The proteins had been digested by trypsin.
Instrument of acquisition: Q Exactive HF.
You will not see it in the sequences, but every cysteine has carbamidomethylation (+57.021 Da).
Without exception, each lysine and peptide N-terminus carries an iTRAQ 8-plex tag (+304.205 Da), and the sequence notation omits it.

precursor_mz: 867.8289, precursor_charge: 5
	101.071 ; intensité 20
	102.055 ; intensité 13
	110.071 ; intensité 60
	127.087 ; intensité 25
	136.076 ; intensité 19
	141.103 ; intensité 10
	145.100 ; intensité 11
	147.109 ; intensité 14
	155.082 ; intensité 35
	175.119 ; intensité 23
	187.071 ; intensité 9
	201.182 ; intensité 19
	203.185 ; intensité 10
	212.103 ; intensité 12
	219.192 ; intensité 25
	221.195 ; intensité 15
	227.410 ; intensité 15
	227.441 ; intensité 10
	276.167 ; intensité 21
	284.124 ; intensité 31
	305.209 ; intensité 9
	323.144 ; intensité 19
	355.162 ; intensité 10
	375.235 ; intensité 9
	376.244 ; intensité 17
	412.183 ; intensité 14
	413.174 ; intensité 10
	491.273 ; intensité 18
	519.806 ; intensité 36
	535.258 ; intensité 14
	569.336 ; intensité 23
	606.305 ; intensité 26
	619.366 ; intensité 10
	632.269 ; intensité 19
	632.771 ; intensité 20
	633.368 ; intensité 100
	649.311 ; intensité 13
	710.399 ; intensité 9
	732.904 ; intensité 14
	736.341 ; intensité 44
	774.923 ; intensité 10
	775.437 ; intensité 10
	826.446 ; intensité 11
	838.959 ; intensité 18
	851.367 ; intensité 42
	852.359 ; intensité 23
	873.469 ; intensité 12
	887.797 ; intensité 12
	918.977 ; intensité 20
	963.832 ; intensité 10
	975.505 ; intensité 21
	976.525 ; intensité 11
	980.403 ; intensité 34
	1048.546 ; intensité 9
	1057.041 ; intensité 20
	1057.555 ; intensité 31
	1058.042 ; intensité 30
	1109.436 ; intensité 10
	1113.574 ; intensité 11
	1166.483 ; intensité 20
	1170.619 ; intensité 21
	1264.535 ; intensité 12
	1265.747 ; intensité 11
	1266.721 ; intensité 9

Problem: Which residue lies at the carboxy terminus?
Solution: Arginine (R)

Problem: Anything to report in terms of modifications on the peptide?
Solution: Modifications to report: none.

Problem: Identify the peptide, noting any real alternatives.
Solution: {"ADDKVQPGEQCLYILHANPEQGPGEEDSNCVTR": 0.90}

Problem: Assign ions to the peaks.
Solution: 101.071 is imm. Q, 102.055 is imm. E, 110.071 is imm. H, 127.087 is int(PG-CO), 136.076 is imm. Y, 155.082 is int(PG), 175.119 is y(1), 187.071 is int(GE), 212.103 is int(NP), 276.167 is y(2), 284.124 is int(PGE), 323.144 is int(HAN), 355.162 is int(PEQ), 375.235 is y(3), 376.244 is b(1), 412.183 is int(QPGE), 491.273 is b(2), 519.806 is b(4)++, 535.258 is y(4), 569.336 is b(5)++, 606.305 is b(3), 632.269 is y(11)++, 632.771 is y(11)++ isotope, 633.368 is b(6)++, 649.311 is y(5), 710.399 is b(8)++, 736.341 is y(6), 774.923 is b(9)++, 838.959 is b(10)++, 851.367 is y(7), 887.797 is b(18)+++, 918.977 is b(11)++, 975.505 is b(12)++, 980.403 is y(8), 1048.546 is b(13)-NH3++, 1057.041 is b(13)++, 1109.436 is y(9), 1113.574 is b(14)++, 1166.483 is y(10), 1265.747 is b(6)

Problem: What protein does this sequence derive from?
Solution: Hephaestin (A0A8C2NCP4), residues 134 to 166 (other genes whose proteins hold it: 5).

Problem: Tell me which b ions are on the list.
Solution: b1, b2, b3, b4, b5, b6, b8, b9, b10, b11, b12, b13, b14 and b18.